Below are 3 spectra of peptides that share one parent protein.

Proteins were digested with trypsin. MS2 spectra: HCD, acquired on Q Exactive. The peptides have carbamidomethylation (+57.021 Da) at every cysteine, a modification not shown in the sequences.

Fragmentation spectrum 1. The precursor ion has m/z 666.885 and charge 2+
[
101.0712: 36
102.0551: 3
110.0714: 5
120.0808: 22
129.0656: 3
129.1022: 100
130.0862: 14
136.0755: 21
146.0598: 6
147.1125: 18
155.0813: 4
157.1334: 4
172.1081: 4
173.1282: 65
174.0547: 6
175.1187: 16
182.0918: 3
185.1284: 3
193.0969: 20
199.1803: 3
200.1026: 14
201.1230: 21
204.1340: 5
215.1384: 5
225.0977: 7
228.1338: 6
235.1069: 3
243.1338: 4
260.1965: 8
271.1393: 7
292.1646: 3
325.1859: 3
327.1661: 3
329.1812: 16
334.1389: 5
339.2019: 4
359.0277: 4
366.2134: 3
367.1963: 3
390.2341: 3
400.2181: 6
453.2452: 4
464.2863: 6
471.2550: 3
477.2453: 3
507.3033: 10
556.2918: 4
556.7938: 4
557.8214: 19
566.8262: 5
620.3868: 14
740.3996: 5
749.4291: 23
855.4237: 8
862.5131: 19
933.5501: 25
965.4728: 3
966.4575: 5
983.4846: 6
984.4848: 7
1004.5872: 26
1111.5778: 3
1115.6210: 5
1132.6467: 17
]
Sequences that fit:
  TVQAAIELGFKR	0.99
Annotation: 173.1282 (a2), 101.0712 (immonium Q), 1004.5872 (y9), 933.5501 (y8), 749.4291 (y6), 120.0808 (immonium F), 201.1230 (b2), 862.5131 (y7), 557.8214 (y10-H2O++), 1132.6467 (y10), 329.1812 (b3), 175.1187 (y1), 620.3868 (y5), 200.1026 (internal-QA), 507.3033 (y4), 271.1393 (internal-QAA), 400.2181 (b4), 228.1338 (internal-VQ), 1115.6210 (y10-NH3), 215.1384 (internal-IE-CO), 566.8262 (y10++), 172.1081 (internal-QA-CO), 453.2452 (b5-H2O), 243.1338 (internal-IE), 157.1334 (internal-AI-CO), 185.1284 (internal-AI), 366.2134 (y6-H2O++), 102.0551 (immonium E), 471.2550 (b5)

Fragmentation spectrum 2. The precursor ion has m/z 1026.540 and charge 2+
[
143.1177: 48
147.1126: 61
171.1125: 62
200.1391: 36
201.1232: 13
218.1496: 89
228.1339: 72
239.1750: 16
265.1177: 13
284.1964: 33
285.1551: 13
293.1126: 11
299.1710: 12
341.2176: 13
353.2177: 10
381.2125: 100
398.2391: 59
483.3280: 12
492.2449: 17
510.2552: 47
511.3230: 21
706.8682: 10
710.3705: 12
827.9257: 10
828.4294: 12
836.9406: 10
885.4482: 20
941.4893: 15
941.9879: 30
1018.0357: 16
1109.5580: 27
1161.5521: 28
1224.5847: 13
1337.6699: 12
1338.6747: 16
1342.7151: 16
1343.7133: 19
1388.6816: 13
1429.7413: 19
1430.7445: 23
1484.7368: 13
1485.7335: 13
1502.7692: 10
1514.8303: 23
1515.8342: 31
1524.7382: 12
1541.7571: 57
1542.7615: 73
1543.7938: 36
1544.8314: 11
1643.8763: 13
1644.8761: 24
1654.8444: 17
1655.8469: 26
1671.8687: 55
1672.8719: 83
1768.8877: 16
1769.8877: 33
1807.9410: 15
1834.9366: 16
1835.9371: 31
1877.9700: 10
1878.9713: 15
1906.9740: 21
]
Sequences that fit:
  AVINLGFIDRNESIEYAK	0.99
Annotation: 381.2125 (y3), 218.1496 (y2), 1672.8719 (b15 isotope), 1542.7615 (y13 isotope), 228.1339 (internal-IN), 171.1125 (b2), 147.1126 (y1), 398.2391 (b4), 1541.7571 (y13), 1671.8687 (b15), 143.1177 (a2), 510.2552 (y4), 200.1391 (y2-H2O), 284.1964 (b3), 1769.8877 (y15 isotope), 1835.9371 (b16 isotope), 941.9879 (y16++ isotope), 1109.5580 (y9), 1655.8469 (y14 isotope), 1644.8761 (a15 isotope), 1430.7445 (b13 isotope), 511.3230 (b5), 1429.7413 (b13), 1343.7133 (b12 isotope), 1654.8444 (y14), 492.2449 (y4-H2O), 1018.0357 (p-NH3++), 1834.9366 (b16), 1768.8877 (y15), 1342.7151 (b12), 1338.6747 (y11 isotope), 941.4893 (y16++), 285.1551 (internal-NLG), 1643.8763 (a15), 1485.7335 (y12 isotope), 265.1177 (internal-EY-CO), 1224.5847 (y10), 201.1232 (y2-NH3), 341.2176 (internal-INL), 1484.7368 (y12), 828.4294 (y14++ isotope), 1337.6699 (y11), 483.3280 (a5), 710.3705 (y6), 1524.7382 (y13-NH3), 293.1126 (internal-EY), 827.9257 (y14++), 706.8682 (b13-NH3++)

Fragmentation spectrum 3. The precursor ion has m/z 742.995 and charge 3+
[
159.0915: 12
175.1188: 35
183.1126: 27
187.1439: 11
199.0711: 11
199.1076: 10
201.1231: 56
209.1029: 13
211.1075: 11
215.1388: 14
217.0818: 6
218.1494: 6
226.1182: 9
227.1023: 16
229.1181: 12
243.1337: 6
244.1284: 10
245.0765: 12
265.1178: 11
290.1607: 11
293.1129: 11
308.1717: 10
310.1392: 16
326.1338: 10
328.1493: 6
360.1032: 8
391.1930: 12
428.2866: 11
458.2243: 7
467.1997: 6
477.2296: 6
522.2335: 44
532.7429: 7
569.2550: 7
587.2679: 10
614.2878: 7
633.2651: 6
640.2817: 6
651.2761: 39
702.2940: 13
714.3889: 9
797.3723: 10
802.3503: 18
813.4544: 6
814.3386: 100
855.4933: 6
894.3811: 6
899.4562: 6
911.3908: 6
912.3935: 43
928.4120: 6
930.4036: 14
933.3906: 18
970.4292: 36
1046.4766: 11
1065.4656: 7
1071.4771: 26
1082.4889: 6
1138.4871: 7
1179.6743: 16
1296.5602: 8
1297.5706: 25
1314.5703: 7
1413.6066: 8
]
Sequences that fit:
  EVDEDKVDPETGVYEMTDR	0.99
Annotation: 814.3386 (y6), 201.1231 (a2), 522.2335 (y4), 912.3935 (b8-H2O), 651.2761 (y5), 970.4292 (y8), 175.1188 (y1), 1071.4771 (y9), 1297.5706 (y11), 310.1392 (internal-PET-H2O), 227.1023 (internal-PE), 930.4036 (b8), 229.1181 (b2), 245.0765 (internal-DE), 391.1930 (y3), 211.1075 (b2-H2O), 293.1129 (internal-YE), 265.1178 (internal-YE-CO), 199.0711 (internal-TD-H2O), 199.1076 (internal-PE-CO), 326.1338 (b3-H2O), 244.1284 (internal-DK), 797.3723 (b7-H2O), 1296.5602 (b12-H2O), 360.1032 (internal-DED), 1138.4871 (b10-H2O), 1314.5703 (b12), 458.2243 (internal-DKVD), 640.2817 (y11-H2O++), 328.1493 (internal-PET), 633.2651 (y5-H2O), 217.0818 (internal-TD)
Apparently also in the isolation window: QTIHEFDGPGVIMGMHNTDK/3 at m/z 743.01, with 477.2296 (y4), 614.2878 (y5), 802.3503 (y7), 928.4120 (b8), 933.3906 (y8), 1046.4766 (y9), 1082.4889 (b10)

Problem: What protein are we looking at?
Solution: Protein translocase subunit SecD (secD, A3DDV9, Acetivibrio thermocellus).

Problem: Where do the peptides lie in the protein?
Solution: EVDEDKVDPETGVYEMTDR (132-150), AVINLGFIDRNESIEYAK (222-239), TVQAAIELGFKR (357-368).

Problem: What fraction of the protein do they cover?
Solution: 49 out of 445 residues (11%).